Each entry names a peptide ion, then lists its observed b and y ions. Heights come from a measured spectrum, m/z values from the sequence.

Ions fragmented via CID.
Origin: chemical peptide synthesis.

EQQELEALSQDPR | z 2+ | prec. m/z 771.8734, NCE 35
258.11	5	b2
272.17	42	y2
386.17	1	b3
387.20	11	y3
458.23	1	y8++
515.26	14	y4
579.29	1	y10++
602.29	100	y5
628.29	8	b5
643.32	9	y11++
707.35	6	y12++
715.37	26	y6
757.34	16	b6
786.41	32	y7
828.37	20	b7
915.45	28	y8
941.46	37	b8
1028.54	20	y9
1156.55	11	b10
1157.58	11	y10
1271.57	20	b11
1285.64	4	y11
1368.63	2	b12

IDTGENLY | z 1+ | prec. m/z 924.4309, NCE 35
409.21	1	y3
516.23	5	b5
595.27	13	y5
630.27	20	b6
696.32	15	y6
743.36	100	b7

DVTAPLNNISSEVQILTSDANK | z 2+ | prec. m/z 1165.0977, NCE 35
447.22	3	y4
534.25	6	y5
597.32	2	b6
609.32	3	y11++
635.30	7	y6
748.38	42	y7
809.92	4	y15++
825.41	6	b8
861.47	13	y8
923.48	5	y17++
938.49	4	b9
972.01	100	y18++
989.53	16	y9
1007.53	23	y19++
1025.53	3	b10
1058.05	25	y20++
1088.59	23	y10
1107.58	10	y21++
1112.56	6	b11
1217.64	11	y11
1304.67	9	y12
1391.70	46	y13
1468.73	9	b14
1504.79	14	y14
1581.81	28	b15
1618.83	9	y15
1694.90	8	b16
1732.87	13	y16
1795.94	8	b17
1845.96	2	y17
1882.98	6	b18
1943.01	17	y18
1998.00	6	b19

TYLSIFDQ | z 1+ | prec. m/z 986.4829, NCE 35
378.20	10	b3
409.17	17	y3
465.23	13	b4
522.26	28	y4
578.32	34	b5
609.29	61	y5
722.37	100	y6
725.39	26	b6
840.41	68	b7
885.44	3	y7